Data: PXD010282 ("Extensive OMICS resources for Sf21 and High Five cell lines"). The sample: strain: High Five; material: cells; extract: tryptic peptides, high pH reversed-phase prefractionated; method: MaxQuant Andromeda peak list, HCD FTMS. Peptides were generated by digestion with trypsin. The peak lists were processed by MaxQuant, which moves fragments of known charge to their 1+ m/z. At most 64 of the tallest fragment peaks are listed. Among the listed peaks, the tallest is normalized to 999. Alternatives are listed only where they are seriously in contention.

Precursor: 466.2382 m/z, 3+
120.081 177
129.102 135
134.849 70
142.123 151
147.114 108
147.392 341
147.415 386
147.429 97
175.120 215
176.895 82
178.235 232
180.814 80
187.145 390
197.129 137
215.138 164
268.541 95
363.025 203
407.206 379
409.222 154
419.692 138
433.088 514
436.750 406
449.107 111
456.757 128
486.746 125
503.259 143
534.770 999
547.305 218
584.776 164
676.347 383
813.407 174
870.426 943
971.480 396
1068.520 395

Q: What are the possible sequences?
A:
1) LTNPTGHEMQLR: 0.99

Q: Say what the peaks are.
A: 534.770 (y9²⁺), 870.426 (y7), 971.480 (y8), 1068.520 (y9), 187.145 (a2), 676.347 (y5), 407.206 (y6²⁺), 547.305 (y4), 175.120 (y1), 813.407 (y6), 215.138 (b2), 197.129 (b2-H2O)

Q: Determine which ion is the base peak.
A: m/z 534.770 corresponds to y9²⁺, i.e. the last 9 residues (PTGHEMQLR), charge 2+.

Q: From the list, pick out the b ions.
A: b2.